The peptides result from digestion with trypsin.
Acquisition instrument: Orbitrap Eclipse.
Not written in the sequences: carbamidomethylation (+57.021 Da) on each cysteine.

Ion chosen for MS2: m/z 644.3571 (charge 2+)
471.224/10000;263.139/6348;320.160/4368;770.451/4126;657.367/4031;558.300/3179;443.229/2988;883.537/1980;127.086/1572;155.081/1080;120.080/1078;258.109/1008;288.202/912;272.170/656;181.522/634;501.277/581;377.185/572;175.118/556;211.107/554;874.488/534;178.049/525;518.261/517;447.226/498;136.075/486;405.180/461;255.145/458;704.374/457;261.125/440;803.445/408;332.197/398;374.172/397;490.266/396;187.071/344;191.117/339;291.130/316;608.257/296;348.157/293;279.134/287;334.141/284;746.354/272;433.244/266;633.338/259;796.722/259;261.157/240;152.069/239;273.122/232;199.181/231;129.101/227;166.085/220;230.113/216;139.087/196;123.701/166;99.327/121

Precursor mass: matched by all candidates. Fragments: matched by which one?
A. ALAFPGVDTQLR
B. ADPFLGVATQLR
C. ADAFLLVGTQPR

The answer is ADAFLLVGTQPR, option C. b and y ion matches: 2 for A, 3 for B and 11 for C.

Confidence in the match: 99%
Fragment matches:
y7+ 770.45
y6+ 657.37
y5+ 558.30
y8+ 883.54
imm. F 120.08
b3+ 258.11
y2+ 272.17
y4+ 501.28
y1+ 175.12
b5+ 518.26
internal DAFL 447.23
b4+ 405.18
y2-NH3+ 255.15
internal AFL 332.20
a5+ 490.27
b2+ 187.07
internal DAF 334.14
a3+ 230.11